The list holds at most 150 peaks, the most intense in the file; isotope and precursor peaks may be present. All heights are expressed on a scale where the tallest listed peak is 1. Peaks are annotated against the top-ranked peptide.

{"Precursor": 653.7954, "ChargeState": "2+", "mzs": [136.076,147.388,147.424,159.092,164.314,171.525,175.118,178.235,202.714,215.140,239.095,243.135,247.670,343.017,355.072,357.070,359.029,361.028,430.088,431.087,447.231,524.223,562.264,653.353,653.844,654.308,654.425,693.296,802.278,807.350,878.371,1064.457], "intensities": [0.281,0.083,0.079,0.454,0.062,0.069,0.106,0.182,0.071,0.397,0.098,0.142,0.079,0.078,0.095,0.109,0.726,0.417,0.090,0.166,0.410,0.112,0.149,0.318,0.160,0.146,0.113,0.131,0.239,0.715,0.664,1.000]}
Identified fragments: y1 175.118, y4 447.231, y5 562.264, y6 693.296, y7 807.350, y8 878.371, y9 1064.457, b2 243.135, y9-NH3++ 524.223, a2 215.140, immonium W 159.092
Putative peptide: IEWANMDGSQR (almost certain, 99%)
Mods: none | Theoretical neutral mass: 1305.5772 Da | Precursor mass error: -0.7 ppm | Matched intensity: 54% | Bonds covered: 7 of 10 | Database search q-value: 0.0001 | From protein: Nidogen-1 isoform X1 (LOC113497286, A0A7E5VWB2) | Protein's organism: Trichoplusia ni | Measured neutral mass: 1305.576 Da

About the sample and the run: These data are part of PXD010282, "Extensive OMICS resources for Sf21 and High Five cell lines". The study covers Spodoptera frugiperda and Trichoplusia ni. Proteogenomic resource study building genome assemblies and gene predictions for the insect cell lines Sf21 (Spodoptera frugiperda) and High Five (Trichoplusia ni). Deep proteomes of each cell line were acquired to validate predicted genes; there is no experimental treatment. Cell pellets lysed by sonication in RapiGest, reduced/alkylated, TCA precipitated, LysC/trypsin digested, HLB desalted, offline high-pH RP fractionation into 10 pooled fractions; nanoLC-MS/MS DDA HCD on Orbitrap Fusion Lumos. Sample conditions: strain: High Five; material: cells; extract: tryptic peptides, high pH reversed-phase prefractionated; method: MaxQuant Andromeda peak list, HCD FTMS. Protease for the digest: trypsin. The software merged each recognised isotope cluster into one peak at charge 1.